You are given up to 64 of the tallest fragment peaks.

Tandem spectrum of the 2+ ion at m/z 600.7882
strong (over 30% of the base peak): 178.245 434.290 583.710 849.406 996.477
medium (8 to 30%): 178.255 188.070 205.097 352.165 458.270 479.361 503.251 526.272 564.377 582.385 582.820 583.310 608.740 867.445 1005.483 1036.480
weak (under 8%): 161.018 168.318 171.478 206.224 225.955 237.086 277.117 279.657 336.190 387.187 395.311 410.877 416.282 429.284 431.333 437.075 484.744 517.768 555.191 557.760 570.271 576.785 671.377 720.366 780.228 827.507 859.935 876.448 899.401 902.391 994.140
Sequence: TSIRDFEFW
Confidence in the match: 0.99
Other contenders: none found
Precursor mass error: +0.6 ppm
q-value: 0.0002
Species: Homo sapiens
Observed mass: 1199.562 Da
Order taken from the database: T1-I3, D5-F6
Ions assigned: 996.477 b8, 849.406 b7, 352.165 y2, 205.097 y1, 458.270 b4, 720.366 b6, 899.401 y6

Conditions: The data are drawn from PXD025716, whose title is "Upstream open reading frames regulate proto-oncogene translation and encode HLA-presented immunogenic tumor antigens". Biological source: Homo sapiens. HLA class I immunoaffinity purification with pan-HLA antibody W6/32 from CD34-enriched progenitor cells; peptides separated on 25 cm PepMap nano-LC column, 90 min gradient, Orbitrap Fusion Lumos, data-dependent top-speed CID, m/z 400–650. Recorded for this sample: material: CD34-enriched hematopoietic progenitor cells from mobilized blood; clinical group: benign (no hematological malignancy); extract: HLA class I peptides (W6/32 immunoaffinity); method: nano-LC-MS/MS, Orbitrap Fusion Lumos, CID, positive. Undigested sample; no protease applied. Fragment ions were generated by CID.